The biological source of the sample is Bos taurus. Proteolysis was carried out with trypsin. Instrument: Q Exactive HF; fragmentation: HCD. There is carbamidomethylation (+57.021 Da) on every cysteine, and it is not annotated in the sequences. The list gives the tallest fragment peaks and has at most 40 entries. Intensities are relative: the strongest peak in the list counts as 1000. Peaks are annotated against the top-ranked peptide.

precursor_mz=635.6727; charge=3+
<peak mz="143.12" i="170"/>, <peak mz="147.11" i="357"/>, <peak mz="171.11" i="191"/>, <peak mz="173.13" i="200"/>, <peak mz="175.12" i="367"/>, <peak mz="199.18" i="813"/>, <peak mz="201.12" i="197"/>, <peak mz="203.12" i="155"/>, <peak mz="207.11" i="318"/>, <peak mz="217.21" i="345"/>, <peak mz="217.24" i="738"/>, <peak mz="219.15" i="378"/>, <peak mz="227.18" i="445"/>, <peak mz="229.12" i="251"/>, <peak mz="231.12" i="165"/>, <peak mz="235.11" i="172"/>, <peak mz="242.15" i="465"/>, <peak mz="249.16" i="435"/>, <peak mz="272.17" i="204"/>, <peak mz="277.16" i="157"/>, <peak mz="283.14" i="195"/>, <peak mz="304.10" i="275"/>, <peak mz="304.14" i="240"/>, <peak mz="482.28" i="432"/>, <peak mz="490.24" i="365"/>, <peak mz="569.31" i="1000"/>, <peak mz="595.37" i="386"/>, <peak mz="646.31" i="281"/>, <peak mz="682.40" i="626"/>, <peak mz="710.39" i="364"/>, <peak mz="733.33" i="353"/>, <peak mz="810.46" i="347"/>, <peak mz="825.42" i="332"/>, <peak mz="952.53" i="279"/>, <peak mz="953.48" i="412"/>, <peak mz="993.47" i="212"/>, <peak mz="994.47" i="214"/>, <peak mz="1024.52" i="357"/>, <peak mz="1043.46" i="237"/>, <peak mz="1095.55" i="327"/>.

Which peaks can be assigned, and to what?
y1 at 175.12 | y4 at 482.28 | b5 at 569.31 | y5 at 595.37 | b6 at 682.40 | y6 at 710.39 | b7 at 810.46 | y7 at 825.42 | b9 at 952.53 | y8 at 953.48 | y9 at 1024.52 | y10 at 1095.55

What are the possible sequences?
  RQNAVLQAAQDDLGHLR [99%]

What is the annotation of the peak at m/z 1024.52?
You are looking at y9 at m/z 1024.52, which corresponds to the last 9 residues (AQDDLGHLR), charge 1+.

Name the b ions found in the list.
b5, b6, b7 and b9.

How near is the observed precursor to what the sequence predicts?
The m/z calculates to 635.6732, so the error is -0.7 ppm.

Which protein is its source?
Rab GTPase-binding effector protein 1 (RABEP1, F1MQH8), residues 59 to 75.